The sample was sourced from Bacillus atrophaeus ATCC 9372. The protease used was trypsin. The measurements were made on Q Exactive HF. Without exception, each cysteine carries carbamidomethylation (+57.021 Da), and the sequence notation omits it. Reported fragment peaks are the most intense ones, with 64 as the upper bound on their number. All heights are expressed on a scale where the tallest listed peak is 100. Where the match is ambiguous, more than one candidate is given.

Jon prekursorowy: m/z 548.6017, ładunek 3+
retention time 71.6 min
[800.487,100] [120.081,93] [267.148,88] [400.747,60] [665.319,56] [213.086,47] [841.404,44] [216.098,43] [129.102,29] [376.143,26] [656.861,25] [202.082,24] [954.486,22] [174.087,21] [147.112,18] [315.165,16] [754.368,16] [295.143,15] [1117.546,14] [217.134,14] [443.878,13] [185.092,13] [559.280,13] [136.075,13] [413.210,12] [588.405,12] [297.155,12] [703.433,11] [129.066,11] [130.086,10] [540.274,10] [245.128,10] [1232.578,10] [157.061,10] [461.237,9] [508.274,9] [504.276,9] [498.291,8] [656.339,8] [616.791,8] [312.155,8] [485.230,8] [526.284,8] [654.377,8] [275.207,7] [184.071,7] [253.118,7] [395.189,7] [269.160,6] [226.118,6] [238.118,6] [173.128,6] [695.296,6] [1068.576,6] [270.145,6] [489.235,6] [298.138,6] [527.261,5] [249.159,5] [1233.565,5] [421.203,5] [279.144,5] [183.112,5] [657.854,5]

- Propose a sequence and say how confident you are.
  NSLPDYLSSYKNDK (confidence 99%)

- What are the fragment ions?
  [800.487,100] [n/a] [120.081,93] [n/a] [267.148,88] [n/a] [400.747,60] [n/a] [665.319,56] [y11^2+] [213.086,47] [n/a] [841.404,44] [y7] [216.098,43] [n/a] [129.102,29] [y1-18] [376.143,26] [n/a] [656.861,25] [n/a] [202.082,24] [b2] [954.486,22] [y8] [174.087,21] [a2] [147.112,18] [y1] [315.165,16] [b3] [754.368,16] [y6] [295.143,15] [n/a] [1117.546,14] [y9] [217.134,14] [n/a] [443.878,13] [y11^3+] [185.092,13] [n/a] [559.280,13] [y9^2+] [136.075,13] [imm(Y)] [413.210,12] [n/a] [588.405,12] [n/a] [297.155,12] [b3-18] [703.433,11] [n/a] [129.066,11] [n/a] [130.086,10] [y1-17] [540.274,10] [n/a] [245.128,10] [n/a] [1232.578,10] [y10] [157.061,10] [n/a] [461.237,9] [n/a] [508.274,9] [n/a] [504.276,9] [y4] [498.291,8] [n/a] [656.339,8] [n/a] [616.791,8] [y10^2+] [312.155,8] [n/a] [485.230,8] [n/a] [526.284,8] [n/a] [654.377,8] [n/a] [275.207,7] [n/a] [184.071,7] [b2-18] [253.118,7] [n/a] [395.189,7] [b4-17] [269.160,6] [n/a] [226.118,6] [n/a] [238.118,6] [n/a] [173.128,6] [n/a] [695.296,6] [n/a] [1068.576,6] [n/a] [270.145,6] [n/a] [489.235,6] [int LPDY] [298.138,6] [b3-17] [527.261,5] [n/a] [249.159,5] [n/a] [1233.565,5] [n/a] [421.203,5] [y7^2+] [279.144,5] [n/a] [183.112,5] [n/a] [657.854,5] [n/a]